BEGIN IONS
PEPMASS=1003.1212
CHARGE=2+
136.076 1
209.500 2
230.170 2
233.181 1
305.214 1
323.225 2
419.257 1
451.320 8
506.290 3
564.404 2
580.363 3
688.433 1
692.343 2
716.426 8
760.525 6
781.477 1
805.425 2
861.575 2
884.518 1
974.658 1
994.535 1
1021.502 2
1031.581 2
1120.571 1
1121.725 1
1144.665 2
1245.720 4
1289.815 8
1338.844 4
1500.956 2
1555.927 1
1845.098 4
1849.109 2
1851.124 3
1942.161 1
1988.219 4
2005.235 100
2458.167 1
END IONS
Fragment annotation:
y1 +K(+304.21)	451.320
y2 +L	564.404
y4 +PV	760.525
y5 +T	861.575
y6 +L	974.658
y7 +F	1121.725
y9 +PA	1289.815
b1 +(+304.21)-N	419.257
b2 +S	506.290
b4 +PI	716.426
b6 +PA	884.518
b7 +F	1031.581
b8 +L	1144.665
b9 +T	1245.720
a4	688.433
p	2005.235
cleaved tag	305.214
Sequence: (+304.21)-NSPIPAFLTPVLK(+304.21) - high, 99%
Modifications: a TMTpro tag on the N-terminus and a TMTpro tag on K13; Molecular formula: C83[13C]14H159N17[15N]4O23; Monoisotopic mass: 2004.2269 Da; Mass error: +0.5 ppm; Intensity explained: 79%; Bond coverage: 9 of 12; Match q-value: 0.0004; Organism: Python bivittatus; Neutral mass: 2004.228 Da; Order not fixed by the main ion series: P3-I4, P5-A6, P10-V11

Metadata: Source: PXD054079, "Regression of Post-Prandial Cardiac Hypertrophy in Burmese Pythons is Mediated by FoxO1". Sample species: Python bivittatus. Recorded for this sample: material: heart ventricle tissue; mixed: pooled feeding timepoints (TMT multiplex). Peptides were produced with trypsin as the protease. The experiment used Q Exactive HF-X as its mass spectrometer. Where isotope peaks gave a fragment's charge, it was converted to its singly charged m/z.